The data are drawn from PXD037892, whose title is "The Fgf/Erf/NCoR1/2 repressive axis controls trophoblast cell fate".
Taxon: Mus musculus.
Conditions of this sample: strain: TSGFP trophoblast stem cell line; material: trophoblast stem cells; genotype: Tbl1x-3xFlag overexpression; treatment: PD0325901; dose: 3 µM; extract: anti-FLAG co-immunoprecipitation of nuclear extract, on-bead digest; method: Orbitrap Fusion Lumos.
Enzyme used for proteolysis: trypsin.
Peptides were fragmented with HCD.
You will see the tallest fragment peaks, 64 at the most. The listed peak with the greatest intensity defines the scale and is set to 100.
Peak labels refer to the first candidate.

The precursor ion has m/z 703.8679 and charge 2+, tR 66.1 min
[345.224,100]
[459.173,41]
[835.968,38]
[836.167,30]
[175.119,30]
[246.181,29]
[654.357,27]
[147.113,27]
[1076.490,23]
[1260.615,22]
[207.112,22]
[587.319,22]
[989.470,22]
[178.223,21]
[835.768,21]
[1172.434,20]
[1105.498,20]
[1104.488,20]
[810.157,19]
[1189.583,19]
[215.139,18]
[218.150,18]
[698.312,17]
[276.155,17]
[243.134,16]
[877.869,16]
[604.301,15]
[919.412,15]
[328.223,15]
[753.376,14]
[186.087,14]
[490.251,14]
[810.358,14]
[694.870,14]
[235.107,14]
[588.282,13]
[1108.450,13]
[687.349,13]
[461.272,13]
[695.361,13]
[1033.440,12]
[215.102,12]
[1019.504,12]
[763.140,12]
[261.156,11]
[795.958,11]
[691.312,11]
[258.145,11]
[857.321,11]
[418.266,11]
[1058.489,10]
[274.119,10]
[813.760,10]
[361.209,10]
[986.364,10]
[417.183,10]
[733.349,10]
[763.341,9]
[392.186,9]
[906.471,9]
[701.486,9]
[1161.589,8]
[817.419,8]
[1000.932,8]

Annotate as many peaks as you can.
- 147.113: y1 +K
- 218.150: y2 +A
- 418.266: y4 +SL
- 753.376: y7 +YGD
- 654.357: b6
- 817.419: b7 +Y
- 989.470: b9 +GD
- 1076.490: b10 +S
- 1189.583: b11 +L
- 1260.615: b12 +A
- 1058.489: b10-H2O
- 1161.589: a11

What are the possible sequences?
{"RTLPADYGDSLAK": "secure"}
Likely co-fragmented peptide: DWGGAGEEGPSTSR (2+), giving y1 175.119, y6 604.301, y7 733.349, y9 919.412, y12 1104.488